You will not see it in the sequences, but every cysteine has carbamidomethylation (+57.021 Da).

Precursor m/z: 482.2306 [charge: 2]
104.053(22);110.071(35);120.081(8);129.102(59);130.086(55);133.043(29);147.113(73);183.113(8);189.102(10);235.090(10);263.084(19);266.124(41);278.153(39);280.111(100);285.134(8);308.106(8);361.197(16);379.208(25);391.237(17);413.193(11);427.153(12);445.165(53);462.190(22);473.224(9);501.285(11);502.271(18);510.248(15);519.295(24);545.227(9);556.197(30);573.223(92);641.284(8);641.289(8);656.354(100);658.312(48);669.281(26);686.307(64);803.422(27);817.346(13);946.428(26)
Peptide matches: {"CFHQLMK": "99%"}
Elemental formula: C42H66N12O10S2 | Mass error: +0.0 ppm | Matched intensity: 90% | Cleavages seen: 6 of 6
Fragment annotation: immonium M at 104.053, immonium H at 110.071, immonium F at 120.081, y(1)-18 at 129.102, y(1)-17 at 130.086, a(1) at 133.043, y(1) at 147.113, HQ internal at 266.124, y(2) at 278.153, a(2) at 280.111, FH internal at 285.134, b(2) at 308.106, HQL internal at 379.208, y(3) at 391.237, FHQ internal at 413.193, b(3)-18 at 427.153, b(3) at 445.165, precursor-18(2+) at 473.224, y(4)-18 at 501.285, y(4)-17 at 502.271, HQLM internal at 510.248, y(4) at 519.295, a(4) at 545.227, b(4)-17 at 556.197, b(4) at 573.223, y(5) at 656.354, a(5) at 658.312, b(5)-17 at 669.281, b(5) at 686.307, y(6) at 803.422, b(6) at 817.346

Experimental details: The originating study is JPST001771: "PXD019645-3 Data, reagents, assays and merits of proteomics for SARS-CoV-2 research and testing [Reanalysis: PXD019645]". Sample conditions: material: cells. Enzyme: trypsin. The spectra were recorded on Orbitrap Fusion Lumos.